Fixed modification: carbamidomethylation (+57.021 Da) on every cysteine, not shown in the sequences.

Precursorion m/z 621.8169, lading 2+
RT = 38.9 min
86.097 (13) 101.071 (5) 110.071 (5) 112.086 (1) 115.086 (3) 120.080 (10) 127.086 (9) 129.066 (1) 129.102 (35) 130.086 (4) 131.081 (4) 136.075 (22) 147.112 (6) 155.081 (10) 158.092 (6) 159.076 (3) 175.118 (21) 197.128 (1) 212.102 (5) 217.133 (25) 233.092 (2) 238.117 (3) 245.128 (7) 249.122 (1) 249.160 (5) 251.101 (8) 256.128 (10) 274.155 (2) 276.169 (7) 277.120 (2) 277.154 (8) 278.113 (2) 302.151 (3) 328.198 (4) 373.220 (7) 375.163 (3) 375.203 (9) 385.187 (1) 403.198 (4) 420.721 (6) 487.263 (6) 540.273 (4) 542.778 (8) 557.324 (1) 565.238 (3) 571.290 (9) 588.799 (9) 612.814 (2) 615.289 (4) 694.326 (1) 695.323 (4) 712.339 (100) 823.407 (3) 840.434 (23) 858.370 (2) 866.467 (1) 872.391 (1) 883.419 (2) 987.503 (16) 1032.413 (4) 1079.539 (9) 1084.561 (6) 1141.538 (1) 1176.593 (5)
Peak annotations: 175.118: y1, 615.289: y4, 712.339: y5, 840.434: y6, 420.721: y6^2, 987.503: y7, 1084.561: y8, 542.778: y8^2, 571.290: y9^2, 159.076: b2, 256.128: b3, 403.198: b4, 158.092: y1-NH3, 823.407: y6-NH3, 238.117: b3-H2O, 385.187: b4-H2O, 131.081: a2, 375.203: a4, 612.814: precursor-H2O^2, 127.086: int GP-CO, 155.081: int GP, 212.102: int PN, 217.133: int PF-CO, 245.128: int PF, 276.169: int FK, 278.113: int NY, 302.151: int GPF, 373.220: int PFK, 375.163: int PNY, 487.263: int FKPN, 112.086: R-NH3 immonium, 120.080: F immonium, 136.075: Y immonium
Best match: TGPFKPNYYR
Confidence: 99%
Also possible: n/a
PTMs: none
Elemental formula: C59H83N15O15
Share of listed intensity explained: 70%
Bonds covered: 7 of 9
Organism: Mytilus edulis

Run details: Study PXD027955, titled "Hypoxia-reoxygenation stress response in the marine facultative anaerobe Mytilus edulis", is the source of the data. The biological material was derived from Mytilus edulis. The study tests how isolated mitochondria of the blue mussel respond to acute hypoxia-reoxygenation stress (10 min anoxia then 15 min reoxygenation) compared with normoxic controls. Enriched mitochondrial phosphoproteins were analysed by label-free LC-MS/MS in five biological replicates per condition. Recorded for this sample: material: digestive gland mitochondria; extract: phosphoprotein enrichment; treatment: hypoxia-reoxygenation (10 min anoxia, 15 min reoxygenation). The proteins were cleaved with trypsin. Measured on Q Exactive.